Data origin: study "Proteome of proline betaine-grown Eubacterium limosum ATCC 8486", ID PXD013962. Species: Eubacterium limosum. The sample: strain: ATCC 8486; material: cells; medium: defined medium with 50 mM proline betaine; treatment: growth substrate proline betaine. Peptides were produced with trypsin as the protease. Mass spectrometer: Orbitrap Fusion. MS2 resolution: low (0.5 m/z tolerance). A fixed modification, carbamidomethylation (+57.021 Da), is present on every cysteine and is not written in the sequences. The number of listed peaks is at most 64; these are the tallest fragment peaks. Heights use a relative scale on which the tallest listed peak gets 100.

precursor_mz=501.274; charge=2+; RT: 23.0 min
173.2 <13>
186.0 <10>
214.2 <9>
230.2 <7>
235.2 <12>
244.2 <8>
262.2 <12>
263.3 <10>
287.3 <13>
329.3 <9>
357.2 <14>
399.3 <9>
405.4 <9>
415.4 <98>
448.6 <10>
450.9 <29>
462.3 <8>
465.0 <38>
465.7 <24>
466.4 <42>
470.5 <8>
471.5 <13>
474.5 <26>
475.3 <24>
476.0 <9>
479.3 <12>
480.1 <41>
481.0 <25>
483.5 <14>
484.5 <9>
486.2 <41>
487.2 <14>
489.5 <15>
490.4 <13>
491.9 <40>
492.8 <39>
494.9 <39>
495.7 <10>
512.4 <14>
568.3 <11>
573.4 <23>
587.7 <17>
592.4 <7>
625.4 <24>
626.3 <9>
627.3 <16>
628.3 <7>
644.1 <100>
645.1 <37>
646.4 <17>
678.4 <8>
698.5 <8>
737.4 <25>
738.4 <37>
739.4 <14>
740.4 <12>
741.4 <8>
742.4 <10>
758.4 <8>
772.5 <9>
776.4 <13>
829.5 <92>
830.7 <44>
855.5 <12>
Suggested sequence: TAGFLHLDK - 99%
Formula: C46H72N12O13
Calculated mass: 1000.5342 Da
Matched intensity: 33%
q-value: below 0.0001
Explained peaks: 262.2 = y2 | 512.4 = y4 | 625.4 = y5 | 772.5 = y6 | 829.5 = y7 | 415.4 = y7^2 | 450.9 = y8^2 | 173.2 = b2 | 230.2 = b3 | 627.3 = b6 | 855.5 = b8 | 244.2 = y2-H2O | 357.2 = y3-H2O | 491.9 = p-H2O^2 | 626.3 = y5 M+1 | 628.3 = b6 M+1 | 830.7 = y7 M+1